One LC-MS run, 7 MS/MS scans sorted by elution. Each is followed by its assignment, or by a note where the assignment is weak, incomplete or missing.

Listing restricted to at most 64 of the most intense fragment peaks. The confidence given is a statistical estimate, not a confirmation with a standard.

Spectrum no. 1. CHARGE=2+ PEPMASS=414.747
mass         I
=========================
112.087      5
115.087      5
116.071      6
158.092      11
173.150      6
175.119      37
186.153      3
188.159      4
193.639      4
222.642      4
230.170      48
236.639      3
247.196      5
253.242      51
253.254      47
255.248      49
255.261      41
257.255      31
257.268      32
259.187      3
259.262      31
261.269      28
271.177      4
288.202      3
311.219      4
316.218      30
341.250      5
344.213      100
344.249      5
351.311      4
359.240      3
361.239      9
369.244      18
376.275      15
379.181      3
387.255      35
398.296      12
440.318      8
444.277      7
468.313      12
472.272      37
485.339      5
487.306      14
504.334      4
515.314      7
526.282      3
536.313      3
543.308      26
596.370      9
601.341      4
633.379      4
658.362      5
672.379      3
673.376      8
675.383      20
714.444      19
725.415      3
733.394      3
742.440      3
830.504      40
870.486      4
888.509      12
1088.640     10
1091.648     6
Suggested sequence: no confident match

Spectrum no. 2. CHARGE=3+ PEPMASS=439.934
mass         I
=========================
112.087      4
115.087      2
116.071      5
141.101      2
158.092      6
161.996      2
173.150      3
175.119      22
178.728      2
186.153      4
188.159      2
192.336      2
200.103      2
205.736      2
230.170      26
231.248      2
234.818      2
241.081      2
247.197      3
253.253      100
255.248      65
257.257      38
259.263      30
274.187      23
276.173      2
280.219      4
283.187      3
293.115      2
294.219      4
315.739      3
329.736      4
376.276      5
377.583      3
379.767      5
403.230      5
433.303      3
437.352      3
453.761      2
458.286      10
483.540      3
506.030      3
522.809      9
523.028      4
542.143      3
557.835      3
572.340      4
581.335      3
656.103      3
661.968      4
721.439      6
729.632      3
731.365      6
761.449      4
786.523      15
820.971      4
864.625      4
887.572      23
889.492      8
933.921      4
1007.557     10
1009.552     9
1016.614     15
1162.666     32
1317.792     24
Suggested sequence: [TMT6plex]-K[TMT6plex]AQEEVR, 90%
Marked peaks: y1+ (175.119), y2+ (274.187), y3+ (403.230), y6+ (731.365), b1++ (294.219), b2++ (329.736), b3+ (786.523), b4++ (458.286), b5++ (522.809), b6++ (572.340), y1-NH3+ (158.092), p+ (1317.792), Imm-R-NH3 (112.087), intact tag (230.170)

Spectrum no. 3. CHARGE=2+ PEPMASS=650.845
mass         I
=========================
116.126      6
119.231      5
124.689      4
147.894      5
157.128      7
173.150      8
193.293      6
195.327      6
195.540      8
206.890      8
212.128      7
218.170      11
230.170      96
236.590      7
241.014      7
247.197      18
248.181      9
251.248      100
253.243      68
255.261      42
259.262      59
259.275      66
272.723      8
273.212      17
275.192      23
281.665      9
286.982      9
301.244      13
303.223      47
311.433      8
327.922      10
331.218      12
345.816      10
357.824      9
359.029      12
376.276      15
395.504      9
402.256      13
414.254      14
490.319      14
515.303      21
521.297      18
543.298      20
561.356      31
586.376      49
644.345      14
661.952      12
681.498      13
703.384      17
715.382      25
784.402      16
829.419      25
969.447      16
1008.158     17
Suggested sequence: not identified

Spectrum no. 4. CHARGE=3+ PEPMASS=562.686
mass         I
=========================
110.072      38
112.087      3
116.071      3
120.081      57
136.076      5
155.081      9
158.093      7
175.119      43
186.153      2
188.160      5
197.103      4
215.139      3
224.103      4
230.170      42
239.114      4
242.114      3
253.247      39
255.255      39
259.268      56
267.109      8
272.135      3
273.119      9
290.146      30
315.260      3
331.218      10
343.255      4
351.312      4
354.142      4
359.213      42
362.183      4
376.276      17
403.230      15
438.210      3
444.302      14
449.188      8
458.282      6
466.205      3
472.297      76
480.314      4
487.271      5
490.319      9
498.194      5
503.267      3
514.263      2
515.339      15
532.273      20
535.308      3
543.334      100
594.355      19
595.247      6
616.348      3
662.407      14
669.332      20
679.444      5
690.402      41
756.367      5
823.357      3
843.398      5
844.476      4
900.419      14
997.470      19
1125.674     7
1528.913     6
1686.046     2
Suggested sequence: no reliable match
Part of the spectrum fits: [TMT6plex]-ELAFPGSSHEIDR [z=3] - y1+ (175.119), y2+ (290.146), y3+ (403.230), b2+ (472.297), y4+ (532.273), b3+ (543.334), y5+ (669.332), b4+ (690.402), y6+ (756.367), y7+ (843.398), b6+ (844.476), y8+ (900.419), y9+ (997.470)

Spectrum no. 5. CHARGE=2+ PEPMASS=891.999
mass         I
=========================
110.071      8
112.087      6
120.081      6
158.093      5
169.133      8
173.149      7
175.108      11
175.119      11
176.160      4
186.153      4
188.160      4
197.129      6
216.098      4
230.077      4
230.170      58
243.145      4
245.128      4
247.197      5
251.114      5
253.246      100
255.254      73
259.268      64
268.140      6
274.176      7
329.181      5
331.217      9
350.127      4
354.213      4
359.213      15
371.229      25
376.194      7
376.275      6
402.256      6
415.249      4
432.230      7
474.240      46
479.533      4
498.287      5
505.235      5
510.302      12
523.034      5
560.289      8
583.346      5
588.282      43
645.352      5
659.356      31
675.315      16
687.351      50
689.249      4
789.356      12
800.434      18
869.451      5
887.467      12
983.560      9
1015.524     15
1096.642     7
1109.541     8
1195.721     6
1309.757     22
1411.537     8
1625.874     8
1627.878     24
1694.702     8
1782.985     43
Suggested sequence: no reliable match

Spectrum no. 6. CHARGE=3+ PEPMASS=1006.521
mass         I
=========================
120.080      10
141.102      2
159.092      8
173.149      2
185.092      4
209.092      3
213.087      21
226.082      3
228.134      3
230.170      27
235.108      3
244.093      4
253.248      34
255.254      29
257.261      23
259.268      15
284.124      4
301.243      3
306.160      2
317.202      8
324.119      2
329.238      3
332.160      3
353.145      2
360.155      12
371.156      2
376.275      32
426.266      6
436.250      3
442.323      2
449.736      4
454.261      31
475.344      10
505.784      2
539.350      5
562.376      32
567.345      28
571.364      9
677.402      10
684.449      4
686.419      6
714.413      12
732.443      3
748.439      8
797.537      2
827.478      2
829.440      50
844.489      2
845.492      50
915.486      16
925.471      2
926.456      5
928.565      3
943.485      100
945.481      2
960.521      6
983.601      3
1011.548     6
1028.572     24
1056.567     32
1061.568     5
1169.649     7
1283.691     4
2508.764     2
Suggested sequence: not identified
Part of the spectrum fits: [TMT6plex]-SHLFDNIINEPDFWTDPADSVK[TMT6plex] [z=3] - y1+ (376.275), b2+ (454.261), y2+ (475.344), y3+ (562.376), b3+ (567.345), y4+ (677.402), b4+ (714.413), y5+ (748.439), b5+ (829.440), y6+ (845.492), b6+ (943.485), y7+ (960.521), b7+ (1056.567), y8+ (1061.568), b8+ (1169.649), b9+ (1283.691)

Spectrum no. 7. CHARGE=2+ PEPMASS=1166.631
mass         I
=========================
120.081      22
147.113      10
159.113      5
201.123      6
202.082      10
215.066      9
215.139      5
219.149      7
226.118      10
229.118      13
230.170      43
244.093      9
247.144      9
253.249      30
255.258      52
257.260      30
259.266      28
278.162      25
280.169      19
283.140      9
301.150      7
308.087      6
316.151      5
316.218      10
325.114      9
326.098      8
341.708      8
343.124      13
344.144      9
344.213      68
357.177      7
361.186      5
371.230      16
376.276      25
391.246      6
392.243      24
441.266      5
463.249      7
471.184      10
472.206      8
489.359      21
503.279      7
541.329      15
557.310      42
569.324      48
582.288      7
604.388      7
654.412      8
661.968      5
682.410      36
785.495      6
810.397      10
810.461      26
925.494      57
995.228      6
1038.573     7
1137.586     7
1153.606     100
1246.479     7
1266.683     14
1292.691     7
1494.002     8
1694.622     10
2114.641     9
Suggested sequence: [+229.1629]-NPK[+229.1629]MYSFRC[+45.9877]PDLK[+229.1629], 40%
Marked peaks: y1+ (376.276), y2+ (489.359), y3+ (604.388), y7+ (1153.606), b1+ (344.213), b2+ (441.266), a1+ (316.218), Imm-F (120.081), intact tag (230.170)

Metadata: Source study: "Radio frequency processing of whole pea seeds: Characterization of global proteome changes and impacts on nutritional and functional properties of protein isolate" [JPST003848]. The biological material was derived from Lathyrus oleraceus subsp. oleraceus. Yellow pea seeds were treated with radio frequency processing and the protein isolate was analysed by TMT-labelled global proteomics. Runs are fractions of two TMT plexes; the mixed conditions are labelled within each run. Experimental condition: material: seed protein isolate. The protease used was trypsin. Instrument | Q Exactive.